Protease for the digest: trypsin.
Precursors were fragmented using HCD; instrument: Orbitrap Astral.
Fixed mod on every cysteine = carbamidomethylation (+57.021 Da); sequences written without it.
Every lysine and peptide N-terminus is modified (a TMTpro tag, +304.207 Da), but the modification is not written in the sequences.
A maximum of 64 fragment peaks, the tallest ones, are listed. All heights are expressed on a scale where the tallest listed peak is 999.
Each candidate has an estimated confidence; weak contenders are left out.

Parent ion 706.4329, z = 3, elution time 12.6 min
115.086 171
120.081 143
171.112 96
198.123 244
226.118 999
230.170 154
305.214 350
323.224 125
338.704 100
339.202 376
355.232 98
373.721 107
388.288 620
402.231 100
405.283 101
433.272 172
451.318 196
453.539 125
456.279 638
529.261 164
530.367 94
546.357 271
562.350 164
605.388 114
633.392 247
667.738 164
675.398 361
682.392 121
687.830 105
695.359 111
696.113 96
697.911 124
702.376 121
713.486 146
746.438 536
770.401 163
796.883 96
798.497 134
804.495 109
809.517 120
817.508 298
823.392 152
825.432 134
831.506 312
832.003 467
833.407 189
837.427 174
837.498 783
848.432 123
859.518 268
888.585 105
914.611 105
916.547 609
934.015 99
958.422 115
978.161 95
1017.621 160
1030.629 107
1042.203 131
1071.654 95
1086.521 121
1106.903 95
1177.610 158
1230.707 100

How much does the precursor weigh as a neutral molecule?
(m/z − 1.00728) × 3 = 2116.277 Da.

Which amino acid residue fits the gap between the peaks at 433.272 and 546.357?
Observed 113.085, residue mass 113.084, matched to leucine or isoleucine (L/I).

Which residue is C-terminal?
Valine, V.

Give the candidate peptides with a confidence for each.
1. QLEALGLAEKPQLV, secure

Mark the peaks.
305.214 [cleaved tag]; 339.202 [int PQL]; 355.232 [int ALGL]; 405.283 [a1]; 433.272 [b1]; 456.279 [y4]; 546.357 [b2]; 633.392 [int AEK]; 675.398 [b3]; 746.438 [b4]; 831.506 [b10++]; 832.003 [b10++ 13C]; 859.518 [b5]; 888.585 [y5]; 916.547 [b6]; 1017.621 [y6]

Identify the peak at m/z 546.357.
Assignment for m/z 546.357: b2, i.e. the first 2 residues (QL), charge 1+.

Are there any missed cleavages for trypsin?
No missed cleavages.

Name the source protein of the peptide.
Synaptojanin-1 (SYNJ1, O43426), residues 405 to 418.

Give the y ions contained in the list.
y4, y5 and y6.